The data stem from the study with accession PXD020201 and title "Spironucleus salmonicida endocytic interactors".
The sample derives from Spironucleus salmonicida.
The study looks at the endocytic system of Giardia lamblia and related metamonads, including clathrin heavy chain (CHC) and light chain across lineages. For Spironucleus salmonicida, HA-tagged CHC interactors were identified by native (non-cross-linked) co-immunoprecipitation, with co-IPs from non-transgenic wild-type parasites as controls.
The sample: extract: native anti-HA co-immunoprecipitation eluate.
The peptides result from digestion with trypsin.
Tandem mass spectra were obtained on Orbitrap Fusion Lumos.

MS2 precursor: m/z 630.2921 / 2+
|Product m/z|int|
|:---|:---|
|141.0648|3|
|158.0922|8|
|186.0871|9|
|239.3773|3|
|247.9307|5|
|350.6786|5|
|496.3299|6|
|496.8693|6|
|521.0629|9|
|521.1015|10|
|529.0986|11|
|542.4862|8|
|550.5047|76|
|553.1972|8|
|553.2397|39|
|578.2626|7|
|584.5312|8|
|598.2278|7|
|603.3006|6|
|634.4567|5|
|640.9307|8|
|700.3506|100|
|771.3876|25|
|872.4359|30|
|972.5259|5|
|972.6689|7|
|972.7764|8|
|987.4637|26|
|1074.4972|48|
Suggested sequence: NASDTAPYHQR
Conf.: 99%
Modifications: none
Error: +0.5 ppm
Intensity explained: 52%
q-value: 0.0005
Protein: Uncharacterized protein (SS50377_10701, V6LZ74)
Neutral mass: 1258.570 Da
Order not fixed by the main ion series: N1-A2, Y8-R11
Assignments: y5 at 700.3506, y9 at 1074.4972, y7 at 872.4359, y8 at 987.4637, y6 at 771.3876, b2 at 186.0871, a2 at 158.0922, y4 at 603.3006, y5²⁺ at 350.6786